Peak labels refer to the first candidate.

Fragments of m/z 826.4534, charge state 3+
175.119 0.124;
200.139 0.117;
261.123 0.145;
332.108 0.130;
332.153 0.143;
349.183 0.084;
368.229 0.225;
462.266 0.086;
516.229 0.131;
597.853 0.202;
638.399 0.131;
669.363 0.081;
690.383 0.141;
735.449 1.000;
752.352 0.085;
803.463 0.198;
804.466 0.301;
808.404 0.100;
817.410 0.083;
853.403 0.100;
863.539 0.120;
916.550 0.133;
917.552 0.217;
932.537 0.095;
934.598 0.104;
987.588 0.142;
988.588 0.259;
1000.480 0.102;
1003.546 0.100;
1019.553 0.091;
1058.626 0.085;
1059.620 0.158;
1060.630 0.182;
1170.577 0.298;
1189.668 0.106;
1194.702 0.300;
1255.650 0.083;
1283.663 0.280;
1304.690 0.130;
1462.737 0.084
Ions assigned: 175.119 (y1 +R); 638.399 (y6); 735.449 (y7 +P); 368.229 (y7^2); 863.539 (y8 +K); 1194.702 (y11 +P[+15.9949]FA); 597.853 (y11^2); 332.108 (b3 +DTD); 516.229 (b5 +IA); 752.352 (b7 +VH); 853.403 (b8 +T); 1000.480 (b9 +F); 1170.577 (b11 +LG); 1283.663 (b12 +I); 917.552 (y9-17); 804.466 (y15-17^2); 200.139 (int. AK); 261.123 (int. P[+15.9949]F)
ID: DTDIAVHTFLGIP[+15.9949]FAKPPVGPLR (confidence 75%)

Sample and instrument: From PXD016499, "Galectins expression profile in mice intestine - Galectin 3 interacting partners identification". The sample was sourced from Mus musculus. Sample details: strain: C57BL/6; material: jejunum enterocytes. Cleaved with trypsin. Fragmentation type: HCD.